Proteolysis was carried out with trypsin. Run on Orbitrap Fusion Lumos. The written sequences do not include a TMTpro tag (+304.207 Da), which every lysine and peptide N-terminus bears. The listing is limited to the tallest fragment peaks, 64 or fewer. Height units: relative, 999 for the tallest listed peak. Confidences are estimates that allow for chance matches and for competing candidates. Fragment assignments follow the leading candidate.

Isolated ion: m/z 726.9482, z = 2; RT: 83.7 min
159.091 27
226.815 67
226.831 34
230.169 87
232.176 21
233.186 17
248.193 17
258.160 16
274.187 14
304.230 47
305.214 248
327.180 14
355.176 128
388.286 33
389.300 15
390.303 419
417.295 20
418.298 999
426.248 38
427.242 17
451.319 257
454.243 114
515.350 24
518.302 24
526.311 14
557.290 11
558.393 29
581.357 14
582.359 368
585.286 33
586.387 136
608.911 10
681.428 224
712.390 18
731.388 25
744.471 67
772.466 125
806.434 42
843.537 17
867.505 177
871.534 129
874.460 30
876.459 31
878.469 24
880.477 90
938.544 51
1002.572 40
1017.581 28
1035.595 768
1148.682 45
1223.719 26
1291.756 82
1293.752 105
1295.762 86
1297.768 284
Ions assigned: b1 (418.30), y6 (1035.60), a1 (390.30), y2 (582.36), y1 (451.32), tag ion (305.21), y3 (681.43), y4 (867.51), b3 (586.39), b5 (871.53), int. PAW (355.18), b4 (772.47), int. PAWV (454.24), a4 (744.47), y5 (938.54), b6 (1002.57), int. PAWVM (585.29), a3 (558.39), immonium W (159.09), b2 (515.35), y6^2+ (518.30), a5 (843.54)
Candidate: LPAWVMK, 99%
PTMs: only the fixed ones
Mass error: -0.1 ppm
Backbone bonds with an ion: 6 of 6
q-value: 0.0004
Precursor neutral mass: 1451.882 Da
Order not shown by the fragments: none